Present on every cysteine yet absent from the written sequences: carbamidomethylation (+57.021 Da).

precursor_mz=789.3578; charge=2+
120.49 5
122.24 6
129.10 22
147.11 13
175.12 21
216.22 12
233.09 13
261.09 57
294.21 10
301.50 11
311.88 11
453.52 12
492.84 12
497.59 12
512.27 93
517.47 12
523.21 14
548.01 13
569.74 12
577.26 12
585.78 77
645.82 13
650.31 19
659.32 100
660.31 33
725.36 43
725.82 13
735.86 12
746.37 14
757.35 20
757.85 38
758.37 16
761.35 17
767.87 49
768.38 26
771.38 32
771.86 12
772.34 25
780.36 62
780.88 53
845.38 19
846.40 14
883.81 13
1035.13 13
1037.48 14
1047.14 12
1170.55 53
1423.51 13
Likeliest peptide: MEFPDLGKHCSEK
Probability: 90%
Molecular formula: C67H104N18O22S2
Theoretical neutral mass: 1576.7014 Da
Measured neutral mass: 1576.701 Da
Order not fixed by the main ion series: M1-E2, P4-L6, G7-H9, C10-E12
Explained peaks:
* 659.32 = y11++
* 585.78 = y10++
* 780.36 = p-H2O++
* 261.09 = b2+
* 1170.55 = y10+
* 772.34 = b7-H2O+
* 129.10 = y1-H2O+
* 845.38 = y7+
* 650.31 = y11-H2O++
* 523.21 = y4+
* 1037.48 = b9-H2O+
* 233.09 = a2+
* 147.11 = y1+
* 577.26 = y10-NH3++

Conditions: Sample conditions: run type: standard. Acquired with HCD fragmentation. The peptides are synthetic standards.